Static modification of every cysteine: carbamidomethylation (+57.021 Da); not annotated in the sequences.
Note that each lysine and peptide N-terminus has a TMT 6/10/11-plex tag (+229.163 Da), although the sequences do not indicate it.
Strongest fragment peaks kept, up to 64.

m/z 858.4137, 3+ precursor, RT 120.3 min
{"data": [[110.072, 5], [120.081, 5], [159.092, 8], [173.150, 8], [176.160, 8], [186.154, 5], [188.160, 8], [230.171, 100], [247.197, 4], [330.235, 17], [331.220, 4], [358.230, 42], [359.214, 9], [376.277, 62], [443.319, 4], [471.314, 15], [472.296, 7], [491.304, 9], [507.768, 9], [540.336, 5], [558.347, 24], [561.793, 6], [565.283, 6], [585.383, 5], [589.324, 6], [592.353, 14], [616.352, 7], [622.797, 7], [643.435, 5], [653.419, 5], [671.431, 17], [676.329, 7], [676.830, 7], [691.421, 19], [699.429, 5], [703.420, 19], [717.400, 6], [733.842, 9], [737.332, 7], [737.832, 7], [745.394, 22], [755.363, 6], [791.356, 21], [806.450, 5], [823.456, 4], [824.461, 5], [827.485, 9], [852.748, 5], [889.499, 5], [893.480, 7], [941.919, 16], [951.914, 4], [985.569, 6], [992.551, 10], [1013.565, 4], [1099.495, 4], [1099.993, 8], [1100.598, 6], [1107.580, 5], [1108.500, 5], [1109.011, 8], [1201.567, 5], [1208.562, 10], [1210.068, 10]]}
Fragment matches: 376.277 is y1, 491.304 is y2, 592.353 is y3, 691.421 is y4, 806.450 is y5, 893.480 is y6, 992.551 is y7, 1107.580 is y8, 737.332 is y11²⁺, 951.914 is y15²⁺, 358.230 is b1, 471.314 is b2, 558.347 is b3, 671.431 is b4, 985.569 is b7, 1100.598 is b8, 1099.993 is y18-NH3²⁺, 540.336 is b3-H2O, 653.419 is b4-H2O, 330.235 is a1, 443.319 is a2, 643.435 is a4, 852.748 is parent-NH3³⁺, 159.092 is immonium W, 230.171 is whole tag, 737.832 is y11²⁺+i
Rank 1: QLSLWGADNDDDVSDVTDK + a sodium ion in place of a proton (+21.982 Da) (site open) [fairly confident, 90%]
Measured neutral mass: 2572.219 Da

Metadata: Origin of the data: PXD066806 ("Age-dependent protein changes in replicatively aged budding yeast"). Species sampled: Saccharomyces cerevisiae. The sample: strain: BY4743 (diploid); material: isolated nuclei. Digestion protease: trypsin. The mass spectrometer used for acquisition was Q Exactive.